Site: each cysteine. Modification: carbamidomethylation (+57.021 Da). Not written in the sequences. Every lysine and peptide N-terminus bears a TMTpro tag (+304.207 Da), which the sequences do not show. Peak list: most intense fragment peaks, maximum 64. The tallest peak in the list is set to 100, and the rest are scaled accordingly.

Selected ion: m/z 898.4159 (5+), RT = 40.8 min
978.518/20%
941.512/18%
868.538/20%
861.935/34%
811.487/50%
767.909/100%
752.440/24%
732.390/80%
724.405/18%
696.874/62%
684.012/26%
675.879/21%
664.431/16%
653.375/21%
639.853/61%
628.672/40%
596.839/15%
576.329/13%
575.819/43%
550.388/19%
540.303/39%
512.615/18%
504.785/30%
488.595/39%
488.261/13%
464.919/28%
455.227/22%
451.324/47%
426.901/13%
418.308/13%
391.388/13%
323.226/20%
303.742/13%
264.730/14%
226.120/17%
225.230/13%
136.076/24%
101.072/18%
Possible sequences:
* NPHVQQAAQNAAMGAAQGAMNQPQTQYSATPNYTYSNEM: strong
PTMs: only the fixed ones
Molecular formula: C182[13C]7H288N54[15N]2O65S3
Monoisotopic mass: 4487.0290 Da
Cleavages seen: 10 of 38
Protein match: Secretory carrier-associated membrane protein 5 (Scamp5, Q9JKD3)
Position in protein: 197-235
Organism: Mus musculus
Observed mass: 4487.043 Da
Stretches of unproven order: N1-H3, M13-G14, A15-M39
Ion assignments: {"imm Q": 101.072, "imm Y": 136.076, "int(QP)": 226.120, "int(QPQT)": 455.227, "b(6)++": 504.785, "b(7)++": 540.303, "b(8)++": 575.819, "b(9)++": 639.853, "b(3)+": 653.375, "b(10)++": 696.874, "b(11)++": 732.390, "b(4)+": 752.440, "b(12)++": 767.909, "b(14)++": 861.935}

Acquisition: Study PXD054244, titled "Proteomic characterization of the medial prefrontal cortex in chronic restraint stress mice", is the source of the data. Species of origin: Mus musculus. Sample conditions: material: medial prefrontal cortex. The sample was digested using trypsin. The spectra were recorded on Orbitrap Fusion Lumos.